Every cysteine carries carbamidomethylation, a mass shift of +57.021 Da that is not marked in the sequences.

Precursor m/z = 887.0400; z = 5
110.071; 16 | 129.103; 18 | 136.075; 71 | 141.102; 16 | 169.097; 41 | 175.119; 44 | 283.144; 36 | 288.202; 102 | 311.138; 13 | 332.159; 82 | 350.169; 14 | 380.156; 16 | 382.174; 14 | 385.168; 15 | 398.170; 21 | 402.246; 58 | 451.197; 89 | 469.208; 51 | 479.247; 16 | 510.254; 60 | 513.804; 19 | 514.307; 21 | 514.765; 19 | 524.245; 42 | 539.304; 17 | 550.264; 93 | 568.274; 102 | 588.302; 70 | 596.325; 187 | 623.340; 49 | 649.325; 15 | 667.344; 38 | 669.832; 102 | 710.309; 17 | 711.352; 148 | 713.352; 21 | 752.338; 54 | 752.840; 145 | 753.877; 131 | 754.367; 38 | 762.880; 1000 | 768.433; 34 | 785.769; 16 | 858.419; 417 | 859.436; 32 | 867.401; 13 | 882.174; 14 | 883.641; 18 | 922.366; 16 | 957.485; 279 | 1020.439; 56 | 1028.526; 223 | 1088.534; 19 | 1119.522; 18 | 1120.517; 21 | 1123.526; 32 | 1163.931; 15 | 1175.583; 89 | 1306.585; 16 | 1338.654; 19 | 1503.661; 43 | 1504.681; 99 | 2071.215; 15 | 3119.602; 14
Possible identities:
  EMQDAHVILNDITEECRPPSSLITRVSYFAVFDGHGGIR picked at isotope +1 (prob. 90%)
PTMs: only the fixed ones
Formula: C193H301N55O61S2
Share of listed intensity explained: 72%
Measured neutral mass: 4430.164 Da (M+1 peak)
Residues the ladder does not order: E1-R25
What each peak is: 762.880 -> y14++, 858.419 -> y8, 957.485 -> y9, 1028.526 -> y10, 596.325 -> y6, 711.352 -> y7, 753.877 -> y14-H2O++, 288.202 -> y2, 669.832 -> y12++, 1175.583 -> y11, 332.159 -> int VSY-H2O, 136.075 -> Y immonium, 588.302 -> y11++, 510.254 -> b9-H2O++, 402.246 -> y4, 469.208 -> int SYFA, 175.119 -> y1, 754.367 -> y14-NH3++, 283.144 -> int YF-CO, 713.352 -> y13++, 398.170 -> int SYF, 514.765 -> y10++, 1338.654 -> y12, 539.304 -> y5, 479.247 -> y9++, 110.071 -> H immonium, 382.174 -> int YFA, 350.169 -> int VSY, 311.138 -> int YF

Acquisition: The origin of the sample is Homo sapiens. For these spectra the fragmentation method was HCD.